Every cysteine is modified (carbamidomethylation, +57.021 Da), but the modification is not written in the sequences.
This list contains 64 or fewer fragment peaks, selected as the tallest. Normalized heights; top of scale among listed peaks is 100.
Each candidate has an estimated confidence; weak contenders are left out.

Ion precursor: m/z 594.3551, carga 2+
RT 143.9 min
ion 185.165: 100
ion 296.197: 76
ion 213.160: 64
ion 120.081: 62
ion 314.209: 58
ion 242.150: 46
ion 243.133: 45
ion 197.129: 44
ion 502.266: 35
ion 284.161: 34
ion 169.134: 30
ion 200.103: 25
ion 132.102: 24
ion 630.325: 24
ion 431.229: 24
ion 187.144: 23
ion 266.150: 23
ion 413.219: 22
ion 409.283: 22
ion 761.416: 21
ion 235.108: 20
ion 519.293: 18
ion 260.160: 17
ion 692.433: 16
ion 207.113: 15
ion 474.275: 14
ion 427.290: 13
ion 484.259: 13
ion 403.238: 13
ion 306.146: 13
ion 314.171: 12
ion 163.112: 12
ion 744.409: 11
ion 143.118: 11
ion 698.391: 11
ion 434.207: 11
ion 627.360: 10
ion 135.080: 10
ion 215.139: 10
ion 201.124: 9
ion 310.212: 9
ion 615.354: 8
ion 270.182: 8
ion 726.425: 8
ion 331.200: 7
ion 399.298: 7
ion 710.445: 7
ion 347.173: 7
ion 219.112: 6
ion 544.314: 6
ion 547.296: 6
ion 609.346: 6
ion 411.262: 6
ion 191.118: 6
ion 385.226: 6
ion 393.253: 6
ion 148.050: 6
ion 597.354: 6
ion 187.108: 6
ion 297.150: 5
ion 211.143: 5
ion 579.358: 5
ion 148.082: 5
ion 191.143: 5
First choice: LVTLPVSFAQL (confidence 99%)
Modifications: none
Chemical formula: C57H94N12O15
Theoretical neutral mass: 1186.6962 Da
Share of listed intensity explained: 81%
Bond coverage: 7 of 10
Peptide ends: one end was not made by the enzyme
Order not shown by the fragments: L1-V2, P5-S7
Annotation:
- 120.081: imm(F)
- 132.102: y1
- 169.134: int PV-CO
- 185.165: a2
- 187.108: int VS
- 187.144: int TL-CO
- 191.118: int FA-CO
- 197.129: int PV
- 200.103: int AQ
- 201.124: int VT
- 207.113: int SF-CO
- 211.143: int LP
- 213.160: b2
- 215.139: int TL
- 219.112: int FA
- 235.108: int SF
- 242.150: y2-H2O
- 243.133: y2-NH3
- 260.160: y2
- 266.150: int PVS-H2O
- 284.161: int PVS
- 296.197: b3-H2O
- 306.146: int SFA
- 310.212: int LPV
- 314.171: y3-NH3
- 314.209: b3
- 331.200: y3
- 347.173: int FAQ
- 399.298: a4
- 409.283: b4-H2O
- 411.262: int VTLP
- 427.290: b4
- 431.229: int PVSF
- 434.207: int SFAQ
- 502.266: int PVSFA
- 547.296: y5-H2O
- 630.325: int PVSFAQ
- 692.433: b7-H2O
- 710.445: b7
- 761.416: y7

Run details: The biological source of the sample is Homo sapiens. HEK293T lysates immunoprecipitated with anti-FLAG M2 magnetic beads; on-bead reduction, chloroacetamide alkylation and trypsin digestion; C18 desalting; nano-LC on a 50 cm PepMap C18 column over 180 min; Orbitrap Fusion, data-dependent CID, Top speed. Recorded for this sample: strain: HEK293T; material: cells; genotype: 3x-FLAG-viperin overexpression; treatment: anti-FLAG pull-down; extract: anti-FLAG immunoprecipitation. Digest: trypsin. Instrument = Orbitrap Fusion; fragmentation = HCD.